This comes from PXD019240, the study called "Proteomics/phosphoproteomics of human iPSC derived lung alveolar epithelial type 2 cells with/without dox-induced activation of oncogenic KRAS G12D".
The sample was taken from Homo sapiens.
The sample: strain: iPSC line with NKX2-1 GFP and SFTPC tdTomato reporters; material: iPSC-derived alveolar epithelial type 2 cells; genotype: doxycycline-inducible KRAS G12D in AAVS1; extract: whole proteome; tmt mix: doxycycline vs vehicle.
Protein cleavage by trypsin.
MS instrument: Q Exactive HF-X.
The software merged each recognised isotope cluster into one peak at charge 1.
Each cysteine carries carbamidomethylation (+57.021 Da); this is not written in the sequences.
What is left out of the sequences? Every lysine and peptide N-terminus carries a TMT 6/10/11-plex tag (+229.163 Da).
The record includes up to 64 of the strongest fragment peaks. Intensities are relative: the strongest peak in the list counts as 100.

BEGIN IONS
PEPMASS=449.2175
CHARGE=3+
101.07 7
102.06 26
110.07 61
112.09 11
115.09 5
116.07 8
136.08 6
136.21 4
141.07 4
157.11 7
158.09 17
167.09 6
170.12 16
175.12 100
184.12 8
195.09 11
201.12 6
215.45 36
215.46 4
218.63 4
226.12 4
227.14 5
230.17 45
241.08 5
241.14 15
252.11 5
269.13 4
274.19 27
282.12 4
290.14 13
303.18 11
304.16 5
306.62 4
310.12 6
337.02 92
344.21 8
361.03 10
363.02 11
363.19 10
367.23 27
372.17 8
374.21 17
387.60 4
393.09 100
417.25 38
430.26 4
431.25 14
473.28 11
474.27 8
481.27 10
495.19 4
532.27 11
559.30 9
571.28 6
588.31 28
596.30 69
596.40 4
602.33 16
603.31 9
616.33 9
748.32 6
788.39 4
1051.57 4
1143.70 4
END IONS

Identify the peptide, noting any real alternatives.
1. HNDM[Oxidation]ADLER - 99%

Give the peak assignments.
175.12 is y1, 304.16 is y2, 417.25 is y3, 532.27 is y4, 603.31 is y5, 367.23 is b1, 184.12 is b1 2+, 481.27 is b2, 241.14 is b2 2+, 596.30 is b3, 372.17 is b4 2+, 157.11 is y1-H2O, 158.09 is y1-NH3, 290.14 is b3-NH3 2+, 102.06 is imm E, 110.07 is imm H, 112.09 is imm R-NH3, 230.17 is cleaved tag

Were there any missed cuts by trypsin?
None present.

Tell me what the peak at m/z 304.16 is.
The peak at m/z 304.16 is assigned to y2, which represents the last 2 residues (ER), charge 1+.